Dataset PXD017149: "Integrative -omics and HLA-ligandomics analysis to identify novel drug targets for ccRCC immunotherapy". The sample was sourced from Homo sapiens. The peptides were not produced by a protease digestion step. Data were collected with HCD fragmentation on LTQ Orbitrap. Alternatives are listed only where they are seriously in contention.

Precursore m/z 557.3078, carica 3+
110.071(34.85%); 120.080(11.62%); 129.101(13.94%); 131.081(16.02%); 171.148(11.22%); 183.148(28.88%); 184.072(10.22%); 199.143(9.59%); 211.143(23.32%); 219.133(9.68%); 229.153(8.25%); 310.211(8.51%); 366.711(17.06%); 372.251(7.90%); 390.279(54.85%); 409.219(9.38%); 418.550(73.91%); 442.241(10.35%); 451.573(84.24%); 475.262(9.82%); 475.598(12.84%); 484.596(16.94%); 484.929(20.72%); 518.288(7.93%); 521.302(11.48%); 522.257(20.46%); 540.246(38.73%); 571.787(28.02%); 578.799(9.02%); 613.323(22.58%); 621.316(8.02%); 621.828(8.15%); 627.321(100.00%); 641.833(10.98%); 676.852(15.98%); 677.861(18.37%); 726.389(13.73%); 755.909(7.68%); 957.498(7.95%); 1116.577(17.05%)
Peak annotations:
* 110.071 = immonium H
* 183.148 = a2
* 211.143 = b2
* 219.133 = y2
* 310.211 = b3
* 366.711 = b6(2+)
* 627.321 = b11(2+)
* 676.852 = b12(2+)
* 726.389 = b13(2+)
* 1116.577 = b10
Proposed peptide: PLVWVHASPEHVVVT
Reliability: very high
Modified residues: none; Chemical formula: C79H120N20O20; Theoretical neutral mass: 1668.8988 Da; Precursor error: +1.7 ppm; Order not shown by the fragments: P1-L2, W4-H6, A7-E10, V14-T15